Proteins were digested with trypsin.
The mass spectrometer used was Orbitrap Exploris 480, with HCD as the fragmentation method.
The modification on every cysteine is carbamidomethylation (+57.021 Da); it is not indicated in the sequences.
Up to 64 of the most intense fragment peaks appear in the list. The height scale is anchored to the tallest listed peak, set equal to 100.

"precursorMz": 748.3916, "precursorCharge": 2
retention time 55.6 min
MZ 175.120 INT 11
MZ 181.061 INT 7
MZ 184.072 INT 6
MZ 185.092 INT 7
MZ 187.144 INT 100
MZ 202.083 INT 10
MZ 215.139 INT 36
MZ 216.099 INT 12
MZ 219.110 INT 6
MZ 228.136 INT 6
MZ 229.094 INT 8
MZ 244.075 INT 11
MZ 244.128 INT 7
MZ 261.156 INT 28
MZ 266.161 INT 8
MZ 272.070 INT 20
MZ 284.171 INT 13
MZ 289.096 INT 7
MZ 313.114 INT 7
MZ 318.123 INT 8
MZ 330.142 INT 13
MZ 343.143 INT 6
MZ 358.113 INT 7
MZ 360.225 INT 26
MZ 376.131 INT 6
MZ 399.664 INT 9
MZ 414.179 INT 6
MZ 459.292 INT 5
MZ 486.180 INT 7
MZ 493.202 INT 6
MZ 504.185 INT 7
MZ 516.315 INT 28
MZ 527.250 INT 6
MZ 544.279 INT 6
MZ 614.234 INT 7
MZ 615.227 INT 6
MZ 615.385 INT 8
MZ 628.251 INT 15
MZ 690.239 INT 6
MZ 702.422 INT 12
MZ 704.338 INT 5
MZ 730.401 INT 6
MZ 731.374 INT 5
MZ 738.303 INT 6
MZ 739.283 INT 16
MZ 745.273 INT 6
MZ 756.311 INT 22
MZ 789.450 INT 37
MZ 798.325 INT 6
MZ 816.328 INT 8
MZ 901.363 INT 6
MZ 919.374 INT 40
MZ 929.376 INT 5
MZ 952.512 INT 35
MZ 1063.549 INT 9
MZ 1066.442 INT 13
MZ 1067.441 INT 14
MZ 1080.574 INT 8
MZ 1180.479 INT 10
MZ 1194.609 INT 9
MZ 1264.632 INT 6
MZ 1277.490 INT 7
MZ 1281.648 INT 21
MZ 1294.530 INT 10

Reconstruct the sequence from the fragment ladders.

A precursor at m/z 748.3916 with charge 2+ means a neutral mass of 1494.769 Da.

y ions, from the C-terminus, starting at water plus a proton (19.018):
y2 261.156: +242.138 = a gap that may be E + L/I, or K + N (this step gives no order)
y3 360.225: +99.069 = V
y4 459.292: +99.067 = V
y5 516.315: +57.023 = G
y6 615.385: +99.070 = V
y7 702.422: +87.037 = S
y8 789.450: +87.028 = S
y9 952.512: +163.062 = Y
y10 1080.574: +128.062 = Q
y11 1194.609: +114.035 = N
y12 1281.648: +87.039 = S
MH+ - last y ion: 214.13 = a gap that may be L/I + T (this step gives no order)

b series, read from the N-terminus, beginning at a proton (1.007):
b2 215.139: +214.132 = a gap that may be L/I + T (this step gives no order)
b ion 544.279: +329.140 = an unassigned stretch

Result: <214.132>SNQYSSVGVV<242.138>, incomplete where a mass is shown.

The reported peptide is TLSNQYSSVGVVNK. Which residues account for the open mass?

214.132 Da is TL, whose residues add up to 214.132.
242.138 Da is NK, whose residues add up to 242.138.
Its calculated mass is 1494.768 Da, and the precursor gives 1494.769.

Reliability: 0.99
What each peak is:
| m/z | ion |
|---|---|
| 184.07 | int(SN-18) |
| 187.14 | a2 |
| 202.08 | int(SN) |
| 215.14 | b2 |
| 244.13 | y2-17 |
| 261.16 | y2 |
| 330.14 | int(SNQ) |
| 360.23 | y3 |
| 459.29 | y4 |
| 493.20 | int(SNQY) |
| 516.32 | y5 |
| 527.25 | b5-17 |
| 544.28 | b5 |
| 615.39 | y6 |
| 702.42 | y7 |
| 789.45 | y8 |
| 952.51 | y9 |
| 1063.55 | y10-17 |
| 1080.57 | y10 |
| 1194.61 | y11 |
| 1264.63 | y12-17 |
| 1281.65 | y12 |